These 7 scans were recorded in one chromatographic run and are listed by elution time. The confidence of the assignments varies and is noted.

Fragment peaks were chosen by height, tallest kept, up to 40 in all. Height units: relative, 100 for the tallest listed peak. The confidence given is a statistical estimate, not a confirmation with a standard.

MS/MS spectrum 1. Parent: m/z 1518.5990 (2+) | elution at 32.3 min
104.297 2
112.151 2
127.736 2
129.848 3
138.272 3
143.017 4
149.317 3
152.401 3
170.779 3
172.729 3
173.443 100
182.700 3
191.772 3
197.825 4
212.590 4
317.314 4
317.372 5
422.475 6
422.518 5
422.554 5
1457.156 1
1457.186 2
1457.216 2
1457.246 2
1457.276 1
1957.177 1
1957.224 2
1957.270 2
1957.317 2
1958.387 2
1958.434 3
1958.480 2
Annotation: no ion series assigned
Best hit: unassigned

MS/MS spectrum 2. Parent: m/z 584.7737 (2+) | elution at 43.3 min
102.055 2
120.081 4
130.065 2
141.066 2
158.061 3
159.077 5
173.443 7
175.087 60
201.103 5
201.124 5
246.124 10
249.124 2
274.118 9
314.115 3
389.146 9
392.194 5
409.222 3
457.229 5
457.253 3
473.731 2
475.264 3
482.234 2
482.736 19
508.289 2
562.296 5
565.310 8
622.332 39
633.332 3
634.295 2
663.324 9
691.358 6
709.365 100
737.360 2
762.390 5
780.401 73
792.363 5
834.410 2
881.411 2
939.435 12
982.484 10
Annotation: no ion series assigned
Best hit: no peptide assigned

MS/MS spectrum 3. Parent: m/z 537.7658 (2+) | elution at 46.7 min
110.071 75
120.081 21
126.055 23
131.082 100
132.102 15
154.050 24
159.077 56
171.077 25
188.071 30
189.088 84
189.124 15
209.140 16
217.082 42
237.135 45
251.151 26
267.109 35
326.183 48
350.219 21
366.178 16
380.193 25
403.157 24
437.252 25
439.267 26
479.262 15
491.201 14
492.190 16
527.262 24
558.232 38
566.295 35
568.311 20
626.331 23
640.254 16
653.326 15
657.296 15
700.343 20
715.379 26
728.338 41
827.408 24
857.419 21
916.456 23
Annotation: 189.124: y2+ +VA, 326.183: y3+ +H, 439.267: y4+ +L, 568.311: y5+ +E, 715.379: y6+ +F, 916.456: y8+ +SN, 159.077: b2+ +SA, 131.082: a2+, 350.219: int LHV, 380.193: int ELH, 479.262: int ELHV, 527.262: int FELH, 110.071: imm H, 120.081: imm F
Best hit: SASNFELHVA (prob. 99%)
Error: +2.7 ppm
Taxon: Homo sapiens
Residues whose order the peaks leave open: S1-A2, S3-N4, V9-A10
Likely co-fragmented peptide: SESLVHESW (2+, m/z 537.25): 217.082: b2+, 558.232: y4+, 653.326: b6+, 657.296: y5+, 857.419: y7+

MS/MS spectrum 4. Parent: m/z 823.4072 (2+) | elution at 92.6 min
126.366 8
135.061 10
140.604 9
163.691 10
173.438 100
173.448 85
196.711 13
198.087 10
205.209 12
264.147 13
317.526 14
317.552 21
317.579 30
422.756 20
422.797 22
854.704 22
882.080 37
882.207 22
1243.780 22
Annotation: no ion series assigned
Best hit: no confident match

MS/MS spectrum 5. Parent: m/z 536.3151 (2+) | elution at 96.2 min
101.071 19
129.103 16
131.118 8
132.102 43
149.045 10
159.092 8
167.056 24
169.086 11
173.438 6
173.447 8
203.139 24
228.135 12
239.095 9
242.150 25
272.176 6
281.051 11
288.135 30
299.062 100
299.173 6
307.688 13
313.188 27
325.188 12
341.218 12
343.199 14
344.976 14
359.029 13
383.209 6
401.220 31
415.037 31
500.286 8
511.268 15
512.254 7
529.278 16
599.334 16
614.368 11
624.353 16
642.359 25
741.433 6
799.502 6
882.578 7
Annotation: 132.102: y1+ +L, 203.139: y2+ +A, 242.150: b2+ +LQ, 343.199: b3+ +T, 529.278: b4+ +W, 642.359: b5+ +L, 741.433: b6+ +V, 313.188: y3-H2O+, 325.188: b3-H2O+, 511.268: b4-H2O+, 512.254: b4-NH3+, 624.353: b5-H2O+, 614.368: a5+, 299.173: int VQA, 341.218: int LVQ, 383.209: int TWL-H2O, 401.220: int TWL, 500.286: int TWLV, 101.071: imm Q, 159.092: imm W
Best hit: LQTWLVQAL (prob. 99%)
Error: +3.0 ppm
Taxon: Homo sapiens
Residues whose order the peaks leave open: L1-Q2

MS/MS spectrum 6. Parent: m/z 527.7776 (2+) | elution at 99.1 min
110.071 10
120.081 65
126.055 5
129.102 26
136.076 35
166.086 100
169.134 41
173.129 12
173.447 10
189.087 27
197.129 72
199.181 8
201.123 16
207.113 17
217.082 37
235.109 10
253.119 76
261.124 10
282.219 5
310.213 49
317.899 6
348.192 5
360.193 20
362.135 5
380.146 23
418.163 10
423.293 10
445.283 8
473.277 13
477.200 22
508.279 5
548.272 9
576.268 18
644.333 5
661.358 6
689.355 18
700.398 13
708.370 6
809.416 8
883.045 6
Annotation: 166.086: y1+ +F, 253.119: y2+ +S, 217.082: b2+ +SE, 380.146: b3+ +Y, 477.200: b4+ +P, 576.268: b5+ +V, 689.355: b6+ +I, 235.109: y2-H2O+, 348.192: y3-H2O+, 362.135: b3-H2O+, 189.087: a2+, 548.272: a5+, 661.358: a6+, 169.134: int PV-CO, 173.129: int LS-CO, 197.129: int PV, 201.123: int LS, 261.124: int YP, 310.213: int PVI, 360.193: int YPV, 473.277: int YPVI, 120.081: imm F, 136.076: imm Y
Best hit: SEYPVILSF (prob. 99%)
Error: +2.3 ppm
Taxon: Homo sapiens
Residues whose order the peaks leave open: S1-E2

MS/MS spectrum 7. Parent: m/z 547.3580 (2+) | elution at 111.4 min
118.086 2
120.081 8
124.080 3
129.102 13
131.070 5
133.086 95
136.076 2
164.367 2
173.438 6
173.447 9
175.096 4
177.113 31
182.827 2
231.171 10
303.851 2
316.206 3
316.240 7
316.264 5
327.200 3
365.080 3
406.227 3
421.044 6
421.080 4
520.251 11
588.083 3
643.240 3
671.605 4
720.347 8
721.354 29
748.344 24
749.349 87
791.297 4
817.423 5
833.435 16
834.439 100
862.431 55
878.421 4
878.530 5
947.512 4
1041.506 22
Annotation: no ion series assigned
Best hit: none found

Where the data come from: Organism(s): Homo sapiens. Undigested sample; no protease applied. For these measurements the instrument was Orbitrap Fusion.